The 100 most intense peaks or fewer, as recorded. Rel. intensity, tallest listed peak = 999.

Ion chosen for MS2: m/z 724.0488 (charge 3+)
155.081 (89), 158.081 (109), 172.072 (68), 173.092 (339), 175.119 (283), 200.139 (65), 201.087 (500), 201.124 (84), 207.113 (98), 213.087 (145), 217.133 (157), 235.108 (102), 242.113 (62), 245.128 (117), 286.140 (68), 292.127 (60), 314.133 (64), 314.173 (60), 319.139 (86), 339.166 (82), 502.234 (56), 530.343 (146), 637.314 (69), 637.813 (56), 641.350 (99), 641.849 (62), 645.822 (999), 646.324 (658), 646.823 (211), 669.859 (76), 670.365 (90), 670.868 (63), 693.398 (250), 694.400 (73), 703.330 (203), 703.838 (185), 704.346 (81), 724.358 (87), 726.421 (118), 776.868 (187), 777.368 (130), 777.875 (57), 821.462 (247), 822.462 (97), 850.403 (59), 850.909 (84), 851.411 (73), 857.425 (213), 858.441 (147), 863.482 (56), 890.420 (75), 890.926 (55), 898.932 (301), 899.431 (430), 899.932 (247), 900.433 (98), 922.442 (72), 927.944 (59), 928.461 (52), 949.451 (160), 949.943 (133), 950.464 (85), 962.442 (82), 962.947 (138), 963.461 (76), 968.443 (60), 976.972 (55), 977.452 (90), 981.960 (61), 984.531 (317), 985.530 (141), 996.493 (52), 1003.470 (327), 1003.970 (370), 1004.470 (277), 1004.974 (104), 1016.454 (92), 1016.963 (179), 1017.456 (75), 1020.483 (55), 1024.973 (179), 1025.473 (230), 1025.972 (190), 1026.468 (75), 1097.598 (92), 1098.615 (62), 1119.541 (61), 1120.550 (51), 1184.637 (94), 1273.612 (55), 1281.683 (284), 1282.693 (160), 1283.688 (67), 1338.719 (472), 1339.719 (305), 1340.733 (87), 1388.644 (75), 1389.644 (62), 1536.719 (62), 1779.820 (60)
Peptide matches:
  AEISFGNIGPSLYQYGK(+57.02)LR	75%
Measured neutral mass: 2169.125 Da
Identified fragments: 173.092 -> a2; 175.119 -> y1; 201.087 -> b2; 242.113 -> int GPS; 292.127 -> int SFG; 314.173 -> b3; 319.139 -> int FGN; 530.343 -> y4; 641.350 -> y10++; 641.849 -> y10++ iso1; 669.859 -> y11++; 670.365 -> y11++ iso1; 670.868 -> y11++ iso2; 693.398 -> y5; 694.400 -> y5 iso1; 821.462 -> y6; 822.462 -> y6 iso1; 984.531 -> y7; 985.530 -> y7 iso1; 1097.598 -> y8; 1184.637 -> y9; 1281.683 -> y10; 1282.693 -> y10 iso1; 1283.688 -> y10 iso2; 1338.719 -> y11; 1339.719 -> y11 iso1; 1340.733 -> y11 iso2

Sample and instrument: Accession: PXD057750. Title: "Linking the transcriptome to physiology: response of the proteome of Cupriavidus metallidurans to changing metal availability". Sample source (organism): Cupriavidus metallidurans CH34. Cupriavidus metallidurans CH34 and its plasmid-free derivative AE104 were challenged with a toxic metal mix or starved of metals with EDTA and compared with untreated controls. Label-free bottom-up proteomics measured the proteome changes after 3 hours (1.5 cell duplications), in soluble and membrane fractions. Experimental condition: medium: Tris-buffered mineral salt medium with sodium gluconate. enzyme=trypsin. MS2 spectra: HCD, acquired on Orbitrap Exploris 480.